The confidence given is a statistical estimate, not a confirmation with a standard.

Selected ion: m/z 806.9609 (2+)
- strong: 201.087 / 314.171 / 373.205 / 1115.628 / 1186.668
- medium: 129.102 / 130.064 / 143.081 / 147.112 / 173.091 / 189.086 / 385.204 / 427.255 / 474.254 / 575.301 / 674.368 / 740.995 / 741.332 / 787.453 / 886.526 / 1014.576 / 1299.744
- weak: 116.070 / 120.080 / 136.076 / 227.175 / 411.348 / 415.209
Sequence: AEILATQVIVTTPEK (prob. 99%)
PTMs: none
Chemical formula: C72H125N17O24
Theoretical neutral mass: 1611.9083 Da
Organism: Saccharomyces cerevisiae
Order taken from the database: A1-E2, P13-E14
Assigned peaks: 129.102: y1-H2O, 147.112: y1, 173.091: a2, 201.087: b2, 227.175: int. IL, 314.171: b3, 373.205: y3, 427.255: b4, 474.254: y4, 575.301: y5, 674.368: y6, 787.453: y7, 886.526: y8, 1014.576: y9, 1115.628: y10, 1186.668: y11, 1299.744: y12

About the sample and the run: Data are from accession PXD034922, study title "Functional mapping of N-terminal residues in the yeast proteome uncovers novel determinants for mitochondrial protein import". The origin of the sample is Saccharomyces cerevisiae. The sample: strain: BY4741; material: cells; genotype: ARD1-protein A tagged; treatment: bait Ard1p (NatA); extract: IgG affinity purification of translating ribosomes (sel-TRAP). The proteins had been digested by trypsin. The fragmentation method was HCD, and the measurements were made on Q Exactive.